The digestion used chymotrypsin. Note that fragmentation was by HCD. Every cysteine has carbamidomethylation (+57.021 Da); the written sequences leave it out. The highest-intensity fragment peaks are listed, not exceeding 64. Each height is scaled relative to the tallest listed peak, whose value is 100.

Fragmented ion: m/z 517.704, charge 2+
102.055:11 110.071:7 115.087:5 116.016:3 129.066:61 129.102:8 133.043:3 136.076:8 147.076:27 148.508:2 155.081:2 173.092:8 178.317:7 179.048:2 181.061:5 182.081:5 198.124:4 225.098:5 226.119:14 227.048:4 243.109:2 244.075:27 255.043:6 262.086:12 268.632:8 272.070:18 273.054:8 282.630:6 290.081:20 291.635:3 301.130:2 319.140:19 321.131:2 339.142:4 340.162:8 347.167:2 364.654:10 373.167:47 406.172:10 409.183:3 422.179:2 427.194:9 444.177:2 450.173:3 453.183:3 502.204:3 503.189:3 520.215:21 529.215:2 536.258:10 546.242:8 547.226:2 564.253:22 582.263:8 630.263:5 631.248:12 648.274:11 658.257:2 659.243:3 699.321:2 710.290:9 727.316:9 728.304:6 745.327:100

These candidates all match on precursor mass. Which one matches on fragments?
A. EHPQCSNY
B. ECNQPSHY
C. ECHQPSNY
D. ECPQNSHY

Answer: D

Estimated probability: 0.99
What each peak is: {"102.06": "a1", "110.07": "immonium H", "133.04": "immonium C(cam)", "136.08": "immonium Y", "182.08": "y1", "198.12": "int. PQ-CO", "225.10": "int. SH", "226.12": "int. PQ", "243.11": "int. QN", "262.09": "a2", "272.07": "b2-H2O", "290.08": "b2", "301.13": "y2-H2O", "319.14": "y2", "321.13": "int. NSH-H2O", "339.14": "int. NSH", "340.16": "int. PQN", "364.65": "y6-NH3^2", "373.17": "y6^2", "406.17": "y3", "427.19": "int. PQNS", "444.18": "y7-H2O^2", "453.18": "y7^2", "502.20": "y4-H2O", "503.19": "y4-NH3", "520.22": "y4", "564.25": "int. PQNSH", "630.26": "y5-H2O", "631.25": "y5-NH3", "648.27": "y5", "727.32": "y6-H2O", "728.30": "y6-NH3", "745.33": "y6"}